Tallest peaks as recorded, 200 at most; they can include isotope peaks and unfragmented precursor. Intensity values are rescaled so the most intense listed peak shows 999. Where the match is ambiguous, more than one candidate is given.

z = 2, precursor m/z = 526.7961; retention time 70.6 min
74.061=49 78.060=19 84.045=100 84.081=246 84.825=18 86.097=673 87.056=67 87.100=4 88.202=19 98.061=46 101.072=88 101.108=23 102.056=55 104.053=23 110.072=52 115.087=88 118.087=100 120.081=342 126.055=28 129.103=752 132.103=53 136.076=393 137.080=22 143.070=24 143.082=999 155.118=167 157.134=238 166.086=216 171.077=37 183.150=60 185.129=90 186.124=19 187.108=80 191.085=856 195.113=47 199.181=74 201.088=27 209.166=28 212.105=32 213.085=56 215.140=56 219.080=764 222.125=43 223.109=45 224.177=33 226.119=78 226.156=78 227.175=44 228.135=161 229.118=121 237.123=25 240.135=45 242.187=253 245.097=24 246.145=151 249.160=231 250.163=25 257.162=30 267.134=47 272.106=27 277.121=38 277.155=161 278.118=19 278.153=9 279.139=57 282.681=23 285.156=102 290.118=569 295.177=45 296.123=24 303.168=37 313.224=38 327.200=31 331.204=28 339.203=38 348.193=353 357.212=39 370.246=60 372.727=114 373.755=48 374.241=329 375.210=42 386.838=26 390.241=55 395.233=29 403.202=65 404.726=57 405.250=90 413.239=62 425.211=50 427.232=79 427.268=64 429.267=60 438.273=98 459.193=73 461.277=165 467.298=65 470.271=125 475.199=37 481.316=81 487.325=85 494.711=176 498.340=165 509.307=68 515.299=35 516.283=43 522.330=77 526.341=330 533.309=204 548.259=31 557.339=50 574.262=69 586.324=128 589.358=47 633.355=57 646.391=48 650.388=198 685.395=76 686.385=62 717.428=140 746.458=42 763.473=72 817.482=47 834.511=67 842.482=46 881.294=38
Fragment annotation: 118.087 y1; 246.145 y2; 374.241 y3; 487.325 y4; 650.388 y5; 763.473 y6; 834.511 y7; 219.080 b2; 290.118 b3; 403.202 b4; 228.135 y2-H2O; 229.118 y2-NH3; 357.212 y3-NH3; 817.482 y7-NH3; 272.106 b3-H2O; 548.259 b5-H2O; 191.085 a2; 375.210 a4; 348.193 int. AIY; 370.246 int. LKQ; 390.241 int. IYL; 405.250 int. YLK; 461.277 int. AIYL; 533.309 int. YLKQ; 84.045 immonium Q-NH3; 84.081 immonium K-NH3; 86.097 immonium L/I; 101.072 immonium Q; 101.108 immonium K; 104.053 immonium M; 136.076 immonium Y; 87.100 immonium L/I+i; 137.080 immonium Y+i
Best hit: SMAIYLKQV
Estimated confidence: 99%
Other possibilities: nothing close
Mods: none | Monoisotopic mass: 1051.5736 Da | Bond coverage: 7 of 8 | Source protein: Bile acid-CoA:amino acid N-acyltransferase (BAAT, Q14032) | Residues: 243-251 | Taxon: Homo sapiens | Neutral mass: 1051.578 Da

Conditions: The sample comes from Homo sapiens. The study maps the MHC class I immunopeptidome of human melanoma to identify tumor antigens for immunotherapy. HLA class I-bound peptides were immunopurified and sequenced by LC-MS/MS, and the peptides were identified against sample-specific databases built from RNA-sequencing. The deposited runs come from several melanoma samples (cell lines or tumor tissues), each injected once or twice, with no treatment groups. Experimental condition: extract: MHC class I immunoprecipitated peptides. The workflow contained no protease digestion step. Tandem mass spectra were obtained on orbitrap.